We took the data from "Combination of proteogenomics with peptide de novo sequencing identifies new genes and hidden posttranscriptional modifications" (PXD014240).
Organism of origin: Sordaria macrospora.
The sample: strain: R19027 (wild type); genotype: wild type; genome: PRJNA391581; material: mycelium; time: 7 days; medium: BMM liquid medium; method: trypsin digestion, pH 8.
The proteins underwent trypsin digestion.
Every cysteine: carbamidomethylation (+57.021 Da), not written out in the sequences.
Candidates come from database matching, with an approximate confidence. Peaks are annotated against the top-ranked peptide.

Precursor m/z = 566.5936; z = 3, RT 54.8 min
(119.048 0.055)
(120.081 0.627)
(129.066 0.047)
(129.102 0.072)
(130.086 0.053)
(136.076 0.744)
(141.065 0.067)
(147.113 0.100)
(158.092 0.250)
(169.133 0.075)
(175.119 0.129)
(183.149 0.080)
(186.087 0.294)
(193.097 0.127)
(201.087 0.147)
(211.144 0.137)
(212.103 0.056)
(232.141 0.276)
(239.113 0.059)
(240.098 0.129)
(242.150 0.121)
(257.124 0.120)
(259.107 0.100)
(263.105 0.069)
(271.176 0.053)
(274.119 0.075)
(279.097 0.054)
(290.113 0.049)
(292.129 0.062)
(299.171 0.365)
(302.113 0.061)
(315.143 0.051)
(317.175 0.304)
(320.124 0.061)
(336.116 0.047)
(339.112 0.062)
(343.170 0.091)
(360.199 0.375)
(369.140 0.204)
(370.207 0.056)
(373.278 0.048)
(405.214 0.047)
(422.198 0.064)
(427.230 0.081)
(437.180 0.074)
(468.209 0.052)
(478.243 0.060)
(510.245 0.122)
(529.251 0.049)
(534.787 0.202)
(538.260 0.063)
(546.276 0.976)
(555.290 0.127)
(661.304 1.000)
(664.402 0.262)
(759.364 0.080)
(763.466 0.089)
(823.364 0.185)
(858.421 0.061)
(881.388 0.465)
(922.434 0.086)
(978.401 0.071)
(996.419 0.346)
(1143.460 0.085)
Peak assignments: 175.119 = y1; 232.141 = y2; 360.199 = y3; 546.276 = y4; 661.304 = y5; 881.388 = y7; 996.419 = y8; 186.087 = b2; 299.171 = b3; 427.230 = b4; 555.290 = b5; 343.170 = y3-NH3; 529.251 = y4-NH3; 978.401 = y8-H2O; 538.260 = b5-NH3; 158.092 = a2; 271.176 = a3; 242.150 = internal IQ; 257.124 = internal QQ; 263.105 = internal FN[Deamidated]; 274.119 = internal DW-CO; 279.097 = internal YD; 302.113 = internal DW; 315.143 = internal WQ; 320.124 = internal FN[Deamidated]G; 336.116 = internal N[Deamidated]GY; 370.207 = internal IQQ; 120.081 = immonium F; 136.076 = immonium Y
Shortlist:
* NAIQQFN[Deamidated]GYDWQGR	99%
Modified residues: deamidation on N7 | Calculated monoisotopic mass: 1696.7594 Da | Bonds covered: 11 of 13 | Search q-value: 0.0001 | Protein match: RRM domain-containing protein (SMACR_08294, A0A8S8ZQ09) | Position in protein: 229-242 | Residues the ladder does not order: N1-A2, G8-Y9